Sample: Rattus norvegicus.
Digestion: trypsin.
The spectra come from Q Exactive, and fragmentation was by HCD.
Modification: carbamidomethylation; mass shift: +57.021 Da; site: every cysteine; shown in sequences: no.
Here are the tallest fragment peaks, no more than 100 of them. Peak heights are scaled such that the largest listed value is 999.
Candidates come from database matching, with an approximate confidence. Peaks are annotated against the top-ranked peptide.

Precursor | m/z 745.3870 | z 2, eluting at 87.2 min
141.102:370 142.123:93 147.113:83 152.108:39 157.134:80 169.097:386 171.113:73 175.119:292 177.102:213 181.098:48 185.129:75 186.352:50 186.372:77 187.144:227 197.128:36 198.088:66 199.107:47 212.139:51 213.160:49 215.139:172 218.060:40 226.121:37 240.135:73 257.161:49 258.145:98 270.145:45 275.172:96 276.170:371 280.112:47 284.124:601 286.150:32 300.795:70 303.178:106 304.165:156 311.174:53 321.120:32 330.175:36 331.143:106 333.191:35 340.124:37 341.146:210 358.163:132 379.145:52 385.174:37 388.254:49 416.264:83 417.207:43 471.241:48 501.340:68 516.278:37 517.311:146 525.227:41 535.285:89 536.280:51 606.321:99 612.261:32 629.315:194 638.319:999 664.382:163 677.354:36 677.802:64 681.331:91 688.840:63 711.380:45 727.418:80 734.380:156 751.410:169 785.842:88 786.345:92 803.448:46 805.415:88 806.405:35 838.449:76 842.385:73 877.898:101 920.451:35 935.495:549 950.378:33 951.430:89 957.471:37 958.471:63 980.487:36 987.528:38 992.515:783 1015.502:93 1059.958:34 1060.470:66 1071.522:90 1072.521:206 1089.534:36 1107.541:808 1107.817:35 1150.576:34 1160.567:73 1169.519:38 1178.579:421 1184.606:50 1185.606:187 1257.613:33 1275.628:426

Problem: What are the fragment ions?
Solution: 175.119 y1 +R | 303.178 y2 +Q | 416.264 y3 +L | 517.311 y4 +T | 664.382 y5 +F | 751.410 y6 +S | 838.449 y7 +S | 935.495 y8 +P | 992.515 y9 +G | 1107.541 y10 +D | 1178.579 y11 +A | 1275.628 y12 +P | 638.319 y12 2+ | 688.840 y13 2+ +T | 215.139 b2 +LT | 286.150 y2-NH3 | 734.380 y6-NH3 | 1089.534 y10-H2O | 1160.567 y11-H2O | 1257.613 y12-H2O | 629.315 y12-H2O 2+ | 197.128 b2-H2O | 187.144 a2 | 141.102 PA-CO internal | 169.097 PA internal | 171.113 TP-CO internal | 181.098 TP-H2O internal | 199.107 TP internal | 270.145 TPA internal | 284.124 PAD internal | 341.146 PADG internal | 385.174 TPAD internal | 525.227 PADGPS internal

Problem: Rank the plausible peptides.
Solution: {"LTPADGPSSFTLQR": "99%"}